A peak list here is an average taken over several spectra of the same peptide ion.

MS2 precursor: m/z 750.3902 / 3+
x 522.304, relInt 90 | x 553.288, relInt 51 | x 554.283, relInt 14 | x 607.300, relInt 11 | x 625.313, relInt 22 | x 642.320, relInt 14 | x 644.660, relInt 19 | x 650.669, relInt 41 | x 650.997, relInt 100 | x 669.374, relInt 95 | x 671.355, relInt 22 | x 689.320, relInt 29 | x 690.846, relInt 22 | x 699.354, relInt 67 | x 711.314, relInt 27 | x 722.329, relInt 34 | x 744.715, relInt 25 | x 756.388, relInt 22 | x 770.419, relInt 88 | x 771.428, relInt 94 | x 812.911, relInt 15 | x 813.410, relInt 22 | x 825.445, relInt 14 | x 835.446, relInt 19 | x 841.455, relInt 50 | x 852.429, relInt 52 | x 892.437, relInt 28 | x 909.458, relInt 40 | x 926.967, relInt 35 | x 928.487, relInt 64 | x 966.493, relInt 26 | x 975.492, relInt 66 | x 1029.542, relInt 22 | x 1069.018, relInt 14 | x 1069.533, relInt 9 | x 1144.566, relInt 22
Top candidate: LGEPIDNLGPVDTSATFPIHR [near certain]
PTMs: none; Elemental formula: C100H157N27O32; Calculated monoisotopic mass: 2248.1488 Da; From protein: ATP synthase subunit beta, chloroplastic (atpB, P00827); Species: Zea mays; Order not shown by the fragments: L1-E3, I5-D6, N7-L8, P10-V11, P18-R21
Peak assignments: 522.304 [y4] | 669.374 [y5] | 770.419 [y6] | 841.455 [y7] | 928.487 [y8] | 1029.542 [y9] | 1144.566 [y10] | 699.354 [y13^2] | 812.911 [y15^2] | 926.967 [y17^2] | 975.492 [y18^2] | 650.669 [y18^3] | 625.313 [b6] | 852.429 [b8] | 909.458 [b9] | 690.846 [y13-NH3^2] | 966.493 [y18-H2O^2] | 607.300 [b6-H2O] | 722.329 [b7-NH3] | 892.437 [b9-NH3] | 744.715 [precursor-NH3^3] | 553.288 [int PIDNL] | 554.283 [int PIDNL 13C] | 813.410 [y15^2 13C]

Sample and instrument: In terms of species, the sample is from Zea mays. Fragmentation was carried out by CID.